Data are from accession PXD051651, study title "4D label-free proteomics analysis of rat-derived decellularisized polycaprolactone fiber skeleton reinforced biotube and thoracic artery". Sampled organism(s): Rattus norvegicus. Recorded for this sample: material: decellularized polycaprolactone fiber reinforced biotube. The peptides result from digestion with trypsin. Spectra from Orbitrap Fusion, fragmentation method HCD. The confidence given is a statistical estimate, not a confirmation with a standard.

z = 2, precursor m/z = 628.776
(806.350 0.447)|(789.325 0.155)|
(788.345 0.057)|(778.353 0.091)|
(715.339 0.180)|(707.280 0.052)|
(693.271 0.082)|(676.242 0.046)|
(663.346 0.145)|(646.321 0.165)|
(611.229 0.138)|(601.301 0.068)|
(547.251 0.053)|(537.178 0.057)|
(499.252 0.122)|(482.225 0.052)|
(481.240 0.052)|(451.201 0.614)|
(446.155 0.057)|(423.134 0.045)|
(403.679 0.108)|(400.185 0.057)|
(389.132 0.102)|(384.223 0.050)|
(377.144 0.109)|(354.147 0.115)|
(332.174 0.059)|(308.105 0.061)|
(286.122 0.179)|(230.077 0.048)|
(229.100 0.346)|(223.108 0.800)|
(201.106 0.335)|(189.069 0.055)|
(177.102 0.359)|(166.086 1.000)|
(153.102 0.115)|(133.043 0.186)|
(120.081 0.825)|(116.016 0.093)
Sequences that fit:
1. VGINDFC[Carbamidomethyl]PMGF - very high, 99%
Explained intensity: 82%
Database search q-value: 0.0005
Protein match: Biglycan (Bgn, P47853)
Position in protein: 316-326
Taxon: Rattus norvegicus
Neutral mass: 1255.537 Da
Explained peaks: 120.081 (imm. F), 133.043 (imm. C(cam)), 166.086 (y1+), 189.069 (int MG), 201.106 (int PM-CO), 223.108 (y2+), 229.100 (int PM), 230.077 (int ND), 286.122 (int PMG), 308.105 (int FC[Carbamidomethyl]), 354.147 (y3+), 377.144 (int NDF), 384.223 (b4+), 389.132 (int C[Carbamidomethyl]PM), 400.185 (int GIND), 423.134 (int DFC[Carbamidomethyl]), 446.155 (int C[Carbamidomethyl]PMG), 451.201 (y4+), 481.240 (b5-H2O+), 482.225 (b5-NH3+), 499.252 (b5+), 537.178 (int NDFC[Carbamidomethyl]), 611.229 (y5+), 646.321 (b6+), 778.353 (a7+), 788.345 (b7-H2O+), 789.325 (b7-NH3+), 806.350 (b7+)